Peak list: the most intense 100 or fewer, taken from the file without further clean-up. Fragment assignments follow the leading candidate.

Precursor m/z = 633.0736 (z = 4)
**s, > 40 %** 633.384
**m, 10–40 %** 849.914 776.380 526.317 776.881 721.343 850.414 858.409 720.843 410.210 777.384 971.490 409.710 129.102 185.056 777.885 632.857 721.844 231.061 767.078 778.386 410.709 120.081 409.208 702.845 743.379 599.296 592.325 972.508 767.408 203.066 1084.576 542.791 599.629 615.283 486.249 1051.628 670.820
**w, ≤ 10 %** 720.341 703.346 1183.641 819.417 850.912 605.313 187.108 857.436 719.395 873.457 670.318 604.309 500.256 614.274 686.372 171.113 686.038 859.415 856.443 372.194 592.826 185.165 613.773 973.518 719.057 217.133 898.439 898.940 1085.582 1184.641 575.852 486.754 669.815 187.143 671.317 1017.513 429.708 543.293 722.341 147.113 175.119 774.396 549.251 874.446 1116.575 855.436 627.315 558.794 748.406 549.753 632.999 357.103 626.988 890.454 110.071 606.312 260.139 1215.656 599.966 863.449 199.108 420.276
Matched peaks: y1 +R at 175.119, y4 +NNP at 500.256, y5 +D at 615.283, y7 +DK at 858.409, y7²⁺ at 429.708, y8 +I at 971.490, y8²⁺ at 486.249, y9 +I at 1084.576, y9²⁺ at 542.791, y10 +V at 1183.641, y10²⁺ at 592.325, y18³⁺ at 686.038, y19³⁺ +V at 719.057, y21³⁺ +GS at 767.078, b2 +DD at 231.061, b4-H2O at 357.103, a2 at 203.066, imm. F at 120.081, y8²⁺ 13C at 486.754, y9²⁺ 13C at 543.293, y10²⁺ 13C at 592.826, y18³⁺ 13C at 686.372, y19³⁺ 13C at 719.395, y21³⁺ 13C at 767.408, y7 13C at 859.415, y9 13C at 1085.582, y10 13C at 1184.641
Rank 1: DDGSVLRFDGNAVVIIDKDNNPR (firm, 99%)
Mods: none
Theoretical neutral mass: 2528.2619 Da
Error: +1.3 ppm
Matched intensity: 24%
Backbone bonds with an ion: 10 of 22
Source protein: Large ribosomal subunit protein uL14 (rplN, B2UMS9)
Protein's organism: Akkermansia muciniphila
Residues the ladder does not order: G3-S4, L6-V13, D17-K18, N20-P22

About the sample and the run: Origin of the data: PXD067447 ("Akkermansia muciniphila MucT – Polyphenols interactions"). Origin (species): Akkermansia muciniphila ATCC BAA-835. Sample details: strain: MucT (ATCC BAA-835); material: cells; medium: basal medium; treatment: vehicle control; time: 21 h. Protease used: trypsin. Fragment spectra were generated by HCD and measured on Orbitrap Exploris 480.